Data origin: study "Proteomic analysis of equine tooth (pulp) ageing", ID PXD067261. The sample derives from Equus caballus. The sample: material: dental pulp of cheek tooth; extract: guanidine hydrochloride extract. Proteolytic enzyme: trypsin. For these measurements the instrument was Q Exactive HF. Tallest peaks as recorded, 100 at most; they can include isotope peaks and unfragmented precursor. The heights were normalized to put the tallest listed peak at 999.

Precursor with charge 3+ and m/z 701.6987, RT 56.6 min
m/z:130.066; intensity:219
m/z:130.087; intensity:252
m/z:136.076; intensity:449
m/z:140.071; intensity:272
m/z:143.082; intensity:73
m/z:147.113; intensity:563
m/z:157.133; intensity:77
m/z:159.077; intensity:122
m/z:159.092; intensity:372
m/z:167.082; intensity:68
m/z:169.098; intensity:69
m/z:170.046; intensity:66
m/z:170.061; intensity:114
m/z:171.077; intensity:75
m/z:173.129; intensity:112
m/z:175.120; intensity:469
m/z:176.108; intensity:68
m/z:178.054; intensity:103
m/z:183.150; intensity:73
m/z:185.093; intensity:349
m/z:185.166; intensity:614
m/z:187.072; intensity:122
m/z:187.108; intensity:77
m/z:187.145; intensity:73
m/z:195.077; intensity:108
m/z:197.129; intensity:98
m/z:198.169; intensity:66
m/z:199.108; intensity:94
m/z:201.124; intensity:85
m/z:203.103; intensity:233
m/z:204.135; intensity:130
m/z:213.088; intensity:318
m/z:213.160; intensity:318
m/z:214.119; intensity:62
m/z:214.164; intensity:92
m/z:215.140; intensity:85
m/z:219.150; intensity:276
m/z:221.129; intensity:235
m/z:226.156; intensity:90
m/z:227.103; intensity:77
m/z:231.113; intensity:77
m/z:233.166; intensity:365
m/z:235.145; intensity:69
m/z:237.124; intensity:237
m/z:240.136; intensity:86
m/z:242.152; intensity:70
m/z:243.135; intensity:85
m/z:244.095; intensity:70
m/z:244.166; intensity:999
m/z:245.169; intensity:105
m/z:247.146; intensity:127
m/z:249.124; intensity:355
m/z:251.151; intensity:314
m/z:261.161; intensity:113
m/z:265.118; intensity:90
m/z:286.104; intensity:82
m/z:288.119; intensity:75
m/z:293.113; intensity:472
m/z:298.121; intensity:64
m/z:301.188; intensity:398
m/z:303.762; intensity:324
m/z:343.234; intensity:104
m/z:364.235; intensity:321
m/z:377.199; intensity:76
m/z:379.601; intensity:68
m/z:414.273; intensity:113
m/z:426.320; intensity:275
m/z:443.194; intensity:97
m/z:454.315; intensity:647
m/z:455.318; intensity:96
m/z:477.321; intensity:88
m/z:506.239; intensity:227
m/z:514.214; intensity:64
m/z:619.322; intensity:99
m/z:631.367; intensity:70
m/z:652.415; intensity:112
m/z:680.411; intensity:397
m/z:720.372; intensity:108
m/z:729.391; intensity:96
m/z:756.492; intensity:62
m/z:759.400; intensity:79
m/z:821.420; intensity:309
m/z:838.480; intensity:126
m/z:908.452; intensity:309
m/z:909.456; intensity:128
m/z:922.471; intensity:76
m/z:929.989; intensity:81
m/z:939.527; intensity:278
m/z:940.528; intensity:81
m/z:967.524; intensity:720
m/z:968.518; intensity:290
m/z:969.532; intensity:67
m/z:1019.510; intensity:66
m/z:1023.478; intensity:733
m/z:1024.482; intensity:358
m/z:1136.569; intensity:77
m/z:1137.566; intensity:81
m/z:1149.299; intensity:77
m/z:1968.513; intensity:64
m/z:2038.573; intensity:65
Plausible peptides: {"RLALPETGELDSTTLEAMR": 0.99}
Monoisotopic mass: 2102.0678 Da | Precursor mass error: +3.1 ppm | Share of listed intensity explained: 32% | Backbone bonds with an ion: 12 of 18 | Neutral mass: 2102.074 Da | Stretches of unproven order: R1-L4, P5-E6, T7-G8, A17-M18
Annotation: 1023.478 is y9; 967.524 is b9; 454.315 is b4; 175.120 is y1; 680.411 is b6; 1024.482 is y9 iso1; 908.452 is y8; 821.420 is y7; 939.527 is a9; 219.150 is b4-NH3 2+; 426.320 is a4; 506.239 is y4; 909.456 is y8 iso1; 838.480 is b8; 652.415 is a6; 720.372 is y6; 619.322 is y5; 455.318 is b4 iso1; 1137.566 is y10 iso1; 940.528 is a9 iso1; 1136.569 is y10; 377.199 is y3; 288.119 is int. ETG; 514.214 is int. PETGE